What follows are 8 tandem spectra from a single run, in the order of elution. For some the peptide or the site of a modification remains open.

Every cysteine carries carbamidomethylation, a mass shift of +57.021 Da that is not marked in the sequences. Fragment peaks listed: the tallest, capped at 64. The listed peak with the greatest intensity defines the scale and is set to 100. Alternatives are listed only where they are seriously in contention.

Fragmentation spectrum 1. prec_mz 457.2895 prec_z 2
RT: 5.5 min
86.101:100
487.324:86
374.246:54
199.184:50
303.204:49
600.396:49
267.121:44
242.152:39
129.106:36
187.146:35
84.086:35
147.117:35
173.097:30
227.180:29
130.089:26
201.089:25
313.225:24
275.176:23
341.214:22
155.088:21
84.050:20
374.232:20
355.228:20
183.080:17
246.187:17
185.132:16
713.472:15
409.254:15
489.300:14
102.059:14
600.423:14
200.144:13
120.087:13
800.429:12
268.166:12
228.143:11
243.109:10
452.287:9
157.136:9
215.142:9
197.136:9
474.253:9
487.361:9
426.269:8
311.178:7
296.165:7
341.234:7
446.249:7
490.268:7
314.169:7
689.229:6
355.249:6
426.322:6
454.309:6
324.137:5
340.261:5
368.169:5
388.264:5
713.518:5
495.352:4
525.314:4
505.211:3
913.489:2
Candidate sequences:
  EAIILAGVK (99%)
Mods: none
Matched intensity: 43%
Annotation:
86.101:100 [unknown]
487.324:86 [y5]
374.246:54 [y4]
199.184:50 [unknown]
303.204:49 [y3]
600.396:49 [y6]
267.121:44 [unknown]
242.152:39 [internal LAG]
129.106:36 [y1-H2O]
187.146:35 [unknown]
84.086:35 [unknown]
147.117:35 [y1]
173.097:30 [a2]
227.180:29 [unknown]
130.089:26 [y1-NH3]
201.089:25 [b2]
313.225:24 [unknown]
275.176:23 [unknown]
341.214:22 [internal LAGV]
155.088:21 [unknown]
84.050:20 [unknown]
374.232:20 [unknown]
355.228:20 [unknown]
183.080:17 [b2-H2O]
246.187:17 [y2]
185.132:16 [unknown]
713.472:15 [y7]
409.254:15 [b4-H2O]
489.300:14 [unknown]
102.059:14 [unknown]
600.423:14 [unknown]
200.144:13 [unknown]
120.087:13 [unknown]
800.429:12 [unknown]
268.166:12 [unknown]
228.143:11 [unknown]
243.109:10 [unknown]
452.287:9 [unknown]
157.136:9 [unknown]
215.142:9 [unknown]
197.136:9 [unknown]
474.253:9 [unknown]
487.361:9 [unknown]
426.269:8 [unknown]
311.178:7 [unknown]
296.165:7 [b3-H2O]
341.234:7 [unknown]
446.249:7 [unknown]
490.268:7 [unknown]
314.169:7 [b3]
689.229:6 [unknown]
355.249:6 [unknown]
426.322:6 [unknown]
454.309:6 [unknown]
324.137:5 [unknown]
340.261:5 [internal IIL]
368.169:5 [unknown]
388.264:5 [unknown]
713.518:5 [unknown]
495.352:4 [unknown]
525.314:4 [unknown]
505.211:3 [unknown]
913.489:2 [unknown]

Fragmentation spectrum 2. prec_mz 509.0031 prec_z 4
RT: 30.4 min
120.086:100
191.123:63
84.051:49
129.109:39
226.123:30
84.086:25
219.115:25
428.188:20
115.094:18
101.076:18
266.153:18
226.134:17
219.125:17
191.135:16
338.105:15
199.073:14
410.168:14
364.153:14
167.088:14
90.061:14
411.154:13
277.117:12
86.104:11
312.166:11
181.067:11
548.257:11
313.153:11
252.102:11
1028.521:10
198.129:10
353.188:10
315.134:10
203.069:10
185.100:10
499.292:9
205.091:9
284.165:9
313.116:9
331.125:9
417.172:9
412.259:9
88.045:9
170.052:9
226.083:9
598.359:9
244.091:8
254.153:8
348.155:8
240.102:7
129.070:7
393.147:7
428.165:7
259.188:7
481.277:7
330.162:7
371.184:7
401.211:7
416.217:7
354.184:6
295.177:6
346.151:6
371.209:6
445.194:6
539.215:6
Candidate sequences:
  AFESLKPSVSVPQSDQQDA (60%)
Annotation:
120.086:100 [unknown]
191.123:63 [a2]
84.051:49 [unknown]
129.109:39 [unknown]
226.123:30 [unknown]
84.086:25 [unknown]
219.115:25 [b2]
428.188:20 [unknown]
115.094:18 [unknown]
101.076:18 [unknown]
266.153:18 [unknown]
226.134:17 [unknown]
219.125:17 [unknown]
191.135:16 [unknown]
338.105:15 [unknown]
199.073:14 [unknown]
410.168:14 [unknown]
364.153:14 [unknown]
167.088:14 [unknown]
90.061:14 [unknown]
411.154:13 [unknown]
277.117:12 [unknown]
86.104:11 [unknown]
312.166:11 [unknown]
181.067:11 [unknown]
548.257:11 [b5]
313.153:11 [unknown]
252.102:11 [unknown]
1028.521:10 [b10-H2O]
198.129:10 [unknown]
353.188:10 [unknown]
315.134:10 [y3-H2O]
203.069:10 [unknown]
185.100:10 [unknown]
499.292:9 [unknown]
205.091:9 [unknown]
284.165:9 [unknown]
313.116:9 [unknown]
331.125:9 [unknown]
417.172:9 [b4-H2O]
412.259:9 [unknown]
88.045:9 [unknown]
170.052:9 [unknown]
226.083:9 [unknown]
598.359:9 [unknown]
244.091:8 [unknown]
254.153:8 [unknown]
348.155:8 [b3]
240.102:7 [unknown]
129.070:7 [unknown]
393.147:7 [unknown]
428.165:7 [unknown]
259.188:7 [unknown]
481.277:7 [unknown]
330.162:7 [b6-NH3++]
371.184:7 [unknown]
401.211:7 [unknown]
416.217:7 [unknown]
354.184:6 [unknown]
295.177:6 [unknown]
346.151:6 [unknown]
371.209:6 [unknown]
445.194:6 [unknown]
539.215:6 [unknown]

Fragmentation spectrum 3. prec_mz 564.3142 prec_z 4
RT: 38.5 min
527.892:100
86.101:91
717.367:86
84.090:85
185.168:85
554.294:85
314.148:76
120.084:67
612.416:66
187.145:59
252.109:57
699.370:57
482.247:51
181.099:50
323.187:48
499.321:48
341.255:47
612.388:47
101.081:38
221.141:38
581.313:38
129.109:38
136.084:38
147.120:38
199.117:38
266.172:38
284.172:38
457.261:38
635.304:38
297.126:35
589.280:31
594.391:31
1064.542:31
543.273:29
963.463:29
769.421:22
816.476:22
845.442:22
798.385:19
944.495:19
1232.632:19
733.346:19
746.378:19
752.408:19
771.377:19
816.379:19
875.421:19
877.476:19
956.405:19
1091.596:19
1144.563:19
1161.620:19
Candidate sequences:
  KVIISAPAQNAPTFVYGVNHK (90%)
Mods: none
Matched intensity: 29%
Annotation:
527.892:100 [unknown]
86.101:91 [unknown]
717.367:86 [y6]
84.090:85 [unknown]
185.168:85 [unknown]
554.294:85 [y5]
314.148:76 [internal AQN]
120.084:67 [unknown]
612.416:66 [b6]
187.145:59 [unknown]
252.109:57 [unknown]
699.370:57 [unknown]
482.247:51 [y8++]
181.099:50 [unknown]
323.187:48 [unknown]
499.321:48 [unknown]
341.255:47 [b3]
612.388:47 [unknown]
101.081:38 [unknown]
221.141:38 [unknown]
581.313:38 [y10++]
129.109:38 [unknown]
136.084:38 [unknown]
147.120:38 [unknown]
199.117:38 [unknown]
266.172:38 [unknown]
284.172:38 [y2]
457.261:38 [unknown]
635.304:38 [unknown]
297.126:35 [unknown]
589.280:31 [unknown]
594.391:31 [b6-H2O]
1064.542:31 [y9]
543.273:29 [unknown]
963.463:29 [unknown]
769.421:22 [b15++]
816.476:22 [unknown]
845.442:22 [unknown]
798.385:19 [unknown]
944.495:19 [unknown]
1232.632:19 [y11]
733.346:19 [unknown]
746.378:19 [unknown]
752.408:19 [unknown]
771.377:19 [unknown]
816.379:19 [unknown]
875.421:19 [unknown]
877.476:19 [unknown]
956.405:19 [unknown]
1091.596:19 [unknown]
1144.563:19 [y10-NH3]
1161.620:19 [y10]

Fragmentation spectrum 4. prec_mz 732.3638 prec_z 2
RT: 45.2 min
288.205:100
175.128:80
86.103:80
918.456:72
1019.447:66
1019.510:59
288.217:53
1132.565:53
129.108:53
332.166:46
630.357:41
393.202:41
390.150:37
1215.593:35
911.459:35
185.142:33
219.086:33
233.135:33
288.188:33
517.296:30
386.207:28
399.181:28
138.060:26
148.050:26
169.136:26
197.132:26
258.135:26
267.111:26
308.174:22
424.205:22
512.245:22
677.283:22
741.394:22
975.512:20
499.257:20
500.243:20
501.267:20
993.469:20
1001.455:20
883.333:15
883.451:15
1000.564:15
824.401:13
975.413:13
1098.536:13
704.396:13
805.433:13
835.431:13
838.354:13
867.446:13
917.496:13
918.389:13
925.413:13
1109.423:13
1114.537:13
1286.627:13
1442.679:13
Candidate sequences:
  LAM[+15.9949]LTCQINDLR (90%)
Mods: oxidation on M3
Matched intensity: 29%
Annotation:
288.205:100 [y2]
175.128:80 [unknown]
86.103:80 [unknown]
918.456:72 [y7]
1019.447:66 [unknown]
1019.510:59 [y8]
288.217:53 [unknown]
1132.565:53 [y9]
129.108:53 [unknown]
332.166:46 [b3]
630.357:41 [y5]
393.202:41 [unknown]
390.150:37 [internal TCQ]
1215.593:35 [unknown]
911.459:35 [unknown]
185.142:33 [unknown]
219.086:33 [unknown]
233.135:33 [unknown]
288.188:33 [unknown]
517.296:30 [unknown]
386.207:28 [y3-NH3]
399.181:28 [unknown]
138.060:26 [unknown]
148.050:26 [unknown]
169.136:26 [unknown]
197.132:26 [unknown]
258.135:26 [unknown]
267.111:26 [unknown]
308.174:22 [unknown]
424.205:22 [unknown]
512.245:22 [unknown]
677.283:22 [unknown]
741.394:22 [y6-NH3]
975.512:20 [unknown]
499.257:20 [y4-H2O]
500.243:20 [y4-NH3]
501.267:20 [unknown]
993.469:20 [unknown]
1001.455:20 [unknown]
883.333:15 [unknown]
883.451:15 [unknown]
1000.564:15 [unknown]
824.401:13 [unknown]
975.413:13 [unknown]
1098.536:13 [unknown]
704.396:13 [unknown]
805.433:13 [unknown]
835.431:13 [unknown]
838.354:13 [unknown]
867.446:13 [unknown]
917.496:13 [unknown]
918.389:13 [unknown]
925.413:13 [unknown]
1109.423:13 [unknown]
1114.537:13 [unknown]
1286.627:13 [unknown]
1442.679:13 [unknown]

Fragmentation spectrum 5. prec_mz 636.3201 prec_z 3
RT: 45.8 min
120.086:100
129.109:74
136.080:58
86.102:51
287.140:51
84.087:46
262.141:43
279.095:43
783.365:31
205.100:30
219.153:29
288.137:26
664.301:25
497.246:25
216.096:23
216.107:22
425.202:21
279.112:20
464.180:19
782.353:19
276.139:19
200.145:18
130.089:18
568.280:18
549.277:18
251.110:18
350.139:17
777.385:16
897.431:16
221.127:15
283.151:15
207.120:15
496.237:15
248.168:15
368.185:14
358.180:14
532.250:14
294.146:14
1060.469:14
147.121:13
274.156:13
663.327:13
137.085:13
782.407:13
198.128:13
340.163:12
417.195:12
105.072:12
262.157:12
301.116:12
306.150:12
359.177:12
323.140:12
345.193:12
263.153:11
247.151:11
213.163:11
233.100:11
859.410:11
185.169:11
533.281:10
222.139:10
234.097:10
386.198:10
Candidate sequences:
  ILDAMGDLMVLGMPVM[+15.9949]GK (20%)
  ILDAMGDLMVLGM[+15.9949]PVMGK (15%)
  ILDAMGDLM[+15.9949]VLGMPVMGK (15%)
  SFDNATARKMVLDYFK isolated at M+1 (10%)
Annotation for the leading candidate:
120.086:100 [unknown]
129.109:74 [unknown]
136.080:58 [unknown]
86.102:51 [unknown]
287.140:51 [unknown]
84.087:46 [unknown]
262.141:43 [unknown]
279.095:43 [unknown]
783.365:31 [y15++]
205.100:30 [unknown]
219.153:29 [unknown]
288.137:26 [unknown]
664.301:25 [unknown]
497.246:25 [unknown]
216.096:23 [unknown]
216.107:22 [unknown]
425.202:21 [unknown]
279.112:20 [unknown]
464.180:19 [unknown]
782.353:19 [unknown]
276.139:19 [unknown]
200.145:18 [unknown]
130.089:18 [y1-NH3]
568.280:18 [unknown]
549.277:18 [unknown]
251.110:18 [unknown]
350.139:17 [unknown]
777.385:16 [unknown]
897.431:16 [y17++]
221.127:15 [unknown]
283.151:15 [unknown]
207.120:15 [unknown]
496.237:15 [unknown]
248.168:15 [unknown]
368.185:14 [y7++]
358.180:14 [unknown]
532.250:14 [unknown]
294.146:14 [unknown]
1060.469:14 [unknown]
147.121:13 [unknown]
274.156:13 [y5++]
663.327:13 [unknown]
137.085:13 [unknown]
782.407:13 [unknown]
198.128:13 [unknown]
340.163:12 [unknown]
417.195:12 [unknown]
105.072:12 [unknown]
262.157:12 [unknown]
301.116:12 [unknown]
306.150:12 [unknown]
359.177:12 [unknown]
323.140:12 [unknown]
345.193:12 [unknown]
263.153:11 [unknown]
247.151:11 [unknown]
213.163:11 [unknown]
233.100:11 [unknown]
859.410:11 [unknown]
185.169:11 [unknown]
533.281:10 [unknown]
222.139:10 [unknown]
234.097:10 [unknown]
386.198:10 [unknown]

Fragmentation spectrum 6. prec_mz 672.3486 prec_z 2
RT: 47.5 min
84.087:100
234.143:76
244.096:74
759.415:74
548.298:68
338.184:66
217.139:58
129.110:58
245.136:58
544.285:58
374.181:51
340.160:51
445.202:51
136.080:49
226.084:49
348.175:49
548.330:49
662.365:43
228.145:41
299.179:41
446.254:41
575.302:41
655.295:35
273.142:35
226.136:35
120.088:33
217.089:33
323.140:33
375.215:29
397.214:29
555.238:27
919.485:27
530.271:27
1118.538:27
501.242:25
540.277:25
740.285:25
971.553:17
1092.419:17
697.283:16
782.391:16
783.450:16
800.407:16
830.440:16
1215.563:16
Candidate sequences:
  KPFEALNFYSK (90%)
Mods: none
Matched intensity: 13%
Annotation:
84.087:100 [unknown]
234.143:76 [y2]
244.096:74 [unknown]
759.415:74 [unknown]
548.298:68 [unknown]
338.184:66 [unknown]
217.139:58 [unknown]
129.110:58 [unknown]
245.136:58 [unknown]
544.285:58 [y4]
374.181:51 [unknown]
340.160:51 [unknown]
445.202:51 [unknown]
136.080:49 [unknown]
226.084:49 [unknown]
348.175:49 [unknown]
548.330:49 [unknown]
662.365:43 [unknown]
228.145:41 [unknown]
299.179:41 [unknown]
446.254:41 [unknown]
575.302:41 [unknown]
655.295:35 [unknown]
273.142:35 [unknown]
226.136:35 [unknown]
120.088:33 [unknown]
217.089:33 [unknown]
323.140:33 [unknown]
375.215:29 [unknown]
397.214:29 [y3]
555.238:27 [unknown]
919.485:27 [unknown]
530.271:27 [unknown]
1118.538:27 [y9]
501.242:25 [unknown]
540.277:25 [unknown]
740.285:25 [unknown]
971.553:17 [unknown]
1092.419:17 [unknown]
697.283:16 [unknown]
782.391:16 [b7-H2O]
783.450:16 [unknown]
800.407:16 [b7]
830.440:16 [unknown]
1215.563:16 [y10]

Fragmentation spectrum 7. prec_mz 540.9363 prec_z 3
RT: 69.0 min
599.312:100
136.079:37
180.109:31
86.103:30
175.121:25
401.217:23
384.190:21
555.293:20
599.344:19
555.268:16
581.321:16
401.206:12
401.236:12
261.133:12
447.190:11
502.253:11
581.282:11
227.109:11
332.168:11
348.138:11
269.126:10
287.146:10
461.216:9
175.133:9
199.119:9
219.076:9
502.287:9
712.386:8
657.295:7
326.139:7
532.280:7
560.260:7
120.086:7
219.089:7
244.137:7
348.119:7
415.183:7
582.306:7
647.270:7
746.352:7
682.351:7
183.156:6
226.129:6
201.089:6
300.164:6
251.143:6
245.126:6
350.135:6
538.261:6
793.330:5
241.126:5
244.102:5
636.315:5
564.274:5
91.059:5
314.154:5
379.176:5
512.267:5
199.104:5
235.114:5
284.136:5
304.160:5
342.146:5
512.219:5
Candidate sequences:
  LM[+15.9949]AEVDAYIPTPER (98%)
Mods: oxidation on M2
Matched intensity: 53%
Annotation:
599.312:100 [y5]
136.079:37 [Y immonium]
180.109:31 [unknown]
86.103:30 [unknown]
175.121:25 [y1]
401.217:23 [y3]
384.190:21 [y3-NH3]
555.293:20 [unknown]
599.344:19 [unknown]
555.268:16 [unknown]
581.321:16 [y5-H2O]
401.206:12 [unknown]
401.236:12 [unknown]
261.133:12 [b2]
447.190:11 [internal M[+15.9949]AEV]
502.253:11 [y4]
581.282:11 [unknown]
227.109:11 [unknown]
332.168:11 [b3]
348.138:11 [unknown]
269.126:10 [unknown]
287.146:10 [y2-NH3]
461.216:9 [b4]
175.133:9 [unknown]
199.119:9 [unknown]
219.076:9 [unknown]
502.287:9 [unknown]
712.386:8 [y6]
657.295:7 [b6-H2O]
326.139:7 [unknown]
532.280:7 [a5]
560.260:7 [b5]
120.086:7 [unknown]
219.089:7 [unknown]
244.137:7 [unknown]
348.119:7 [internal M[+15.9949]AE]
415.183:7 [internal AEVD]
582.306:7 [y5-NH3]
647.270:7 [unknown]
746.352:7 [b7]
682.351:7 [b7-CH4SO]
183.156:6 [unknown]
226.129:6 [unknown]
201.089:6 [internal AE]
300.164:6 [y5++]
251.143:6 [unknown]
245.126:6 [unknown]
350.135:6 [internal DAY]
538.261:6 [unknown]
793.330:5 [unknown]
241.126:5 [unknown]
244.102:5 [unknown]
636.315:5 [y11-H2O++]
564.274:5 [unknown]
91.059:5 [unknown]
314.154:5 [b3-H2O]
379.176:5 [unknown]
512.267:5 [unknown]
199.104:5 [unknown]
235.114:5 [internal AY]
284.136:5 [unknown]
304.160:5 [y2]
342.146:5 [unknown]
512.219:5 [unknown]

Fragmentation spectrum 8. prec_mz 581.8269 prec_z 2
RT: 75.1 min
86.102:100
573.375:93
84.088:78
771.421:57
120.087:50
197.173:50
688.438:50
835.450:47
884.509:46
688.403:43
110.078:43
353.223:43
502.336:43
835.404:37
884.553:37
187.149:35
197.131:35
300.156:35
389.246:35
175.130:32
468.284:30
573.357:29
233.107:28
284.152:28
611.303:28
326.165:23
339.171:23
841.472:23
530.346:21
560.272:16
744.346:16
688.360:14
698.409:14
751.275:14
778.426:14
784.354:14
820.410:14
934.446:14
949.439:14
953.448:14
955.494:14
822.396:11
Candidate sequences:
  LTLM[+15.9949]DALITR (99%)
Mods: oxidation on M4
Matched intensity: 18%
Annotation:
86.102:100 [unknown]
573.375:93 [y5]
84.088:78 [unknown]
771.421:57 [unknown]
120.087:50 [unknown]
197.173:50 [unknown]
688.438:50 [unknown]
835.450:47 [unknown]
884.509:46 [unknown]
688.403:43 [y6]
110.078:43 [unknown]
353.223:43 [unknown]
502.336:43 [y4]
835.404:37 [unknown]
884.553:37 [unknown]
187.149:35 [unknown]
197.131:35 [b2-H2O]
300.156:35 [internal DAL]
389.246:35 [unknown]
175.130:32 [unknown]
468.284:30 [unknown]
573.357:29 [unknown]
233.107:28 [unknown]
284.152:28 [unknown]
611.303:28 [unknown]
326.165:23 [unknown]
339.171:23 [unknown]
841.472:23 [unknown]
530.346:21 [unknown]
560.272:16 [unknown]
744.346:16 [unknown]
688.360:14 [unknown]
698.409:14 [unknown]
751.275:14 [unknown]
778.426:14 [unknown]
784.354:14 [unknown]
820.410:14 [unknown]
934.446:14 [unknown]
949.439:14 [unknown]
953.448:14 [unknown]
955.494:14 [unknown]
822.396:11 [unknown]

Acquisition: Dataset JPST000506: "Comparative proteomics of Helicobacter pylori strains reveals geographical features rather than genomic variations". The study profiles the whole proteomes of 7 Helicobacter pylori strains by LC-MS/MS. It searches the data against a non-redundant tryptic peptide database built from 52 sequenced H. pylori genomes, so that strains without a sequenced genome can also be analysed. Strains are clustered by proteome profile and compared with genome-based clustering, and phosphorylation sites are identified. Recorded for this sample: organism: Helicobacter pylori. Digestion enzyme: trypsin.